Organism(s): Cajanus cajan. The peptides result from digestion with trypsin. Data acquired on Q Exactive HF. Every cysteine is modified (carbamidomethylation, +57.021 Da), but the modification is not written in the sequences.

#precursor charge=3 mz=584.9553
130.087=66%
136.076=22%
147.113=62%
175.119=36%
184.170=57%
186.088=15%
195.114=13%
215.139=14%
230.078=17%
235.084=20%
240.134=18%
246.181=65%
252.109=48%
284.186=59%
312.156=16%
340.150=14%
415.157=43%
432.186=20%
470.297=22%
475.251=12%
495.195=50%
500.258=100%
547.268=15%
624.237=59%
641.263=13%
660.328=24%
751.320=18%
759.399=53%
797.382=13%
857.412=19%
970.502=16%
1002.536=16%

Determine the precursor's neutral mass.
1751.844 Da, from (m/z − 1.00728) × 3.

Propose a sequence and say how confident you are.
HNDGAEKELVNANDVK [near certain, 99%]

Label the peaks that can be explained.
{"y1-NH3+": 130.087, "y1+": 147.113, "int NA": 186.088, "int ND": 230.078, "b2-NH3+": 235.084, "y2+": 246.181, "b2+": 252.109, "int NAND": 415.157, "b8-H2O++": 432.186, "int KELV": 470.297, "y4+": 475.251, "b5+": 495.195, "b10++": 547.268, "b6+": 624.237, "y6+": 660.328, "y7+": 759.399}

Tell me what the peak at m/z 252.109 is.
m/z 252.109 is labelled b2+, which refers to the first 2 residues (HN), charge 1+.

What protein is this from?
Nitrate/chlorate transporter (KK1_010270, A0A151TVE9), residues 546 to 561.

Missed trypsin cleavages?
1 in total, after K7.